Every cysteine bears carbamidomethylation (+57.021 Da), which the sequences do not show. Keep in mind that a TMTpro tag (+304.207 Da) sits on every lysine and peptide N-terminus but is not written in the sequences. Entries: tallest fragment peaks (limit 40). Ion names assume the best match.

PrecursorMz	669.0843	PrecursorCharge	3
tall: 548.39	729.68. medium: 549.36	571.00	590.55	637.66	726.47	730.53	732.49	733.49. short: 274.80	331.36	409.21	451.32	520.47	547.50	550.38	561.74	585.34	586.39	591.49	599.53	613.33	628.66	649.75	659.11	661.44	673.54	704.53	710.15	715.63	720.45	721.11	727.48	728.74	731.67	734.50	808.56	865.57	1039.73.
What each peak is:
| m/z | ion |
|---|---|
| 451.32 | y1+ +K |
| 548.39 | y2+ +P |
| 274.80 | y2++ |
| 661.44 | y3+ +L |
| 331.36 | y3++ |
| 808.56 | y4+ +F |
| 865.57 | y5+ +G |
| 637.66 | y9++ |
| 732.49 | b5+ |
| 1039.73 | b8+ +PPL |
| 520.47 | b8++ |
| 571.00 | b9++ +T |
| 599.53 | b10++ +G |
| 729.68 | b12++ +FL |
| 590.55 | b10-H2O++ |
| 549.36 | y2+ iso1 |
| 733.49 | b5+ iso1 |
Possible identities:
- SLGGLPPLTGFLPK	high
Formula: C83[13C]14H159N17[15N]4O23
Error: +2.1 ppm
Explained intensity: 79%
Cleavages seen: 7 of 13
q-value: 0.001
Cleavage: one end was not made by the enzyme
Stretches of unproven order: S1-L5, P6-L8

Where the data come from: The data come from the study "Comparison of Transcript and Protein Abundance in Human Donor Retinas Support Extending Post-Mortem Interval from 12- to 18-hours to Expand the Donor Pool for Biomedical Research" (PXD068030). Origin (species): Homo sapiens. Recorded for this sample: material: retina (macular punch inferior to fovea); mixed in multiplex: post-mortem interval 12 h and 18 h, 7 donors; fraction: high pH fraction 40% acetonitrile. For digestion, trypsin was used. The peptide ions were fragmented by CID; the mass spectrometer was Orbitrap Eclipse. Low-resolution MS/MS; allow 0.5 m/z on fragment masses.